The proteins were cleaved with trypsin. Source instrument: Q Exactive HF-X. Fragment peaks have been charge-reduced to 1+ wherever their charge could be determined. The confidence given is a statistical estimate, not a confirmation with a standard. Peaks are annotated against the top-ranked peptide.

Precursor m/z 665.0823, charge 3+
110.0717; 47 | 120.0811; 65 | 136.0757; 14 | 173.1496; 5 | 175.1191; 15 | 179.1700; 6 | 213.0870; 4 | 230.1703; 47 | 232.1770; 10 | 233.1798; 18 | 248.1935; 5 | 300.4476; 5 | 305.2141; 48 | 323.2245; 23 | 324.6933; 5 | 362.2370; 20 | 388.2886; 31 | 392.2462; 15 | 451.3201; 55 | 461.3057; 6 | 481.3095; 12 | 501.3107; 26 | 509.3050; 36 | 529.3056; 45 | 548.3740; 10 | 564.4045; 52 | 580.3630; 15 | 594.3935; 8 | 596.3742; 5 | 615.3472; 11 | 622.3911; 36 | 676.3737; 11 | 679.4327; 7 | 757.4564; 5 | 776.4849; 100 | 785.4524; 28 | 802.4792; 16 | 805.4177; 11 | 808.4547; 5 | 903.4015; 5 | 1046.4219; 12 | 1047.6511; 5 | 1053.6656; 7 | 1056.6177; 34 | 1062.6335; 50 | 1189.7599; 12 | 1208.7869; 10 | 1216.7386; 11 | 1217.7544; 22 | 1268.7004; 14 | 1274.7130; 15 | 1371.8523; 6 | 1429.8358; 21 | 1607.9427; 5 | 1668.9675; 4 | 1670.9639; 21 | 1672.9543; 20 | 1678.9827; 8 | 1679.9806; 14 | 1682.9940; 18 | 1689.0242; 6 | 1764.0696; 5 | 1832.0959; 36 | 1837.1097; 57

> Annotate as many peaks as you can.
mz,ion
451.3201,y1
564.4045,y2
679.4327,y3
776.4849,y4
1208.7869,y5
1371.8523,y6
362.2370,b1
509.3050,b2
622.3911,b3
785.4524,b4
1217.7544,b5
1429.8358,b7
481.3095,a2
594.3935,a3
757.4564,a4
1189.7599,a5
808.4547,internal YK[+304.2071]PD
120.0811,imm(F)
136.0757,imm(Y)
305.2141,tag ion

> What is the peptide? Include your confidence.
[+304.2071]-GFIYK[+304.2071]PDLK[+304.2071]
Confidence: 0.99

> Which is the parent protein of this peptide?
Fibrillin-1 (FBN1, P35555), residues 795 to 803.